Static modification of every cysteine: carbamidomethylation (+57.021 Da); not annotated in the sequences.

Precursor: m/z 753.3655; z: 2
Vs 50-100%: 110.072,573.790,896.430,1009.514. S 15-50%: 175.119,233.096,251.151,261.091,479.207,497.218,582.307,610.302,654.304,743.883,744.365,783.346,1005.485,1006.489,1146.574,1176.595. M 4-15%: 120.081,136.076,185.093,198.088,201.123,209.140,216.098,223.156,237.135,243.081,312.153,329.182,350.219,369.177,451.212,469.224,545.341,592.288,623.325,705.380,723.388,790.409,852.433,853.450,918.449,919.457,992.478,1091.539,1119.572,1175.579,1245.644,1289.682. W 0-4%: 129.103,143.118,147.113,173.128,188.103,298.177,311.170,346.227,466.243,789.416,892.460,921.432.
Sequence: EMVHLLEGMQYR - confident, 99%
Modified residues: none
Molecular formula: C65H104N18O19S2
Bond coverage: 8 of 11
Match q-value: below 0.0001
From protein: Penicillin-binding protein 1B (mrcB, A0A6L9JU33)
Explained peaks: 110.072 imm. H | 136.076 imm. Y | 175.119 y1 | 209.140 int(VH-CO) | 223.156 int(HL-CO) | 233.096 a2 | 237.135 int(VH) | 243.081 b2-H2O | 251.151 int(HL) | 261.091 b2 | 350.219 int(VHL) | 466.243 y3 | 469.224 a4 | 479.207 b4-H2O | 497.218 b4 | 573.790 y9++ | 582.307 a5 | 592.288 b5-H2O | 610.302 b5 | 623.325 y10++ | 654.304 y5 | 705.380 b6-H2O | 723.388 b6 | 744.365 precursor-H2O++ | 783.346 y6 | 852.433 b7 | 853.450 b7 M+1 | 896.430 y7 | 1009.514 y8 | 1146.574 y9 | 1245.644 y10
Probable second peptide in the scan: QSLGLSEEDSLGLR (2+), giving 216.098 b2 | 329.182 b3 | 545.341 y5 | 789.416 y7 | 918.449 y8 | 1005.485 y9 | 1175.579 y11

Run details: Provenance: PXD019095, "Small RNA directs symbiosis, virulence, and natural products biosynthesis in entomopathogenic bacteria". Sampled organism(s): Photorhabdus laumondii. Protein digestion was performed with trypsin. Run on Q Exactive.